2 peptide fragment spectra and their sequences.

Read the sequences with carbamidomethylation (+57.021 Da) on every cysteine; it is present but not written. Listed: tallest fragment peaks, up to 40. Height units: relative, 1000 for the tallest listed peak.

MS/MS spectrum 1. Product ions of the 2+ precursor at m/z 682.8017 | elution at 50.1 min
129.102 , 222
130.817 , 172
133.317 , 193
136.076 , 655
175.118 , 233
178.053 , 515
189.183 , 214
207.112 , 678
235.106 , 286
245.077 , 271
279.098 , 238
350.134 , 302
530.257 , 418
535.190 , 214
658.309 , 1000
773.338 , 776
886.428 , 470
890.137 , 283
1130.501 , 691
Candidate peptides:
#1 AYDEIDGAPEER	confident, 99%
Mods: none
Residues the ladder does not order: A1-Y2, G7-A8, P9-E11
Fragment ions: 136.076: immonium Y | 175.118: y1 | 207.112: a2 | 235.106: b2 | 245.077: DE internal | 279.098: YD internal | 350.134: b3 | 530.257: y4 | 658.309: y6 | 773.338: y7 | 886.428: y8 | 1130.501: y10

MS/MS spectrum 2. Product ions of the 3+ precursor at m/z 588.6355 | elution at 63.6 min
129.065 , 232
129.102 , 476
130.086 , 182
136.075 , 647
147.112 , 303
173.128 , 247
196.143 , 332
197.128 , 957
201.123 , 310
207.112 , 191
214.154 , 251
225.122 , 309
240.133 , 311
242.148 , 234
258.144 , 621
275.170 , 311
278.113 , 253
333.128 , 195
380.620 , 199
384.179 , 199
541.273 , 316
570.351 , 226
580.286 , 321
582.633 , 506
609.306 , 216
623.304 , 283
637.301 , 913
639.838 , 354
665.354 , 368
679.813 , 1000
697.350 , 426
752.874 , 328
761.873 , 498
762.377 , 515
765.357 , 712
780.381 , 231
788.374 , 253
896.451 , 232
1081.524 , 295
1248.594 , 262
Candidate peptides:
#1 QLEDGRTLADYNIQK	confident, 98%
Mods: none
Residues the ladder does not order: Q1-L2, G5-A9, Y11-I13
Fragment ions: 129.102: y1-H2O | 130.086: y1-NH3 | 136.075: immonium Y | 147.112: y1 | 214.154: a2 | 225.122: b2-NH3 | 242.148: b2 | 258.144: y2-NH3 | 275.170: y2 | 278.113: YN internal | 582.633: parent-H2O^3 | 639.838: y11^2 | 665.354: y5 | 679.813: b12-H2O^2 | 697.350: y12^2 | 752.874: y13-H2O^2 | 761.873: y13^2 | 762.377: y6-H2O | 780.381: y6 | 896.451: b8-NH3 | 1081.524: b10-H2O

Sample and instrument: Metaproteomics of free-living bacterioplankton (0.2–3 µm) during a North Sea spring phytoplankton bloom, sampled at 7 am and 9 pm on three consecutive days to resolve semi-diurnal changes, plus single morning samples six days before and four days after to capture longer-term changes. Each filter was analysed in replicate by gel fractionation LC-MS/MS. Seawater sequentially filtered (10, 3, 0.2 µm); 0.2 µm filter proteins extracted, TCA precipitated, SDS-PAGE separated into 20 gel slices, in-gel trypsin digestion; label-free LC-MS/MS on Q Exactive. The sample: organism: bacterioplankton community (unclassified bacteria); material: seawater, 0.2-3 µm filter fraction (free-living bacteria); setting: coastal North Sea, 1 m depth, spring phytoplankton bloom; time: sampling day 7; time of day: 9 pm (late); fraction: gel slice 20. Digestion enzyme: trypsin. Fragmentation by HCD; spectra measured on Q Exactive.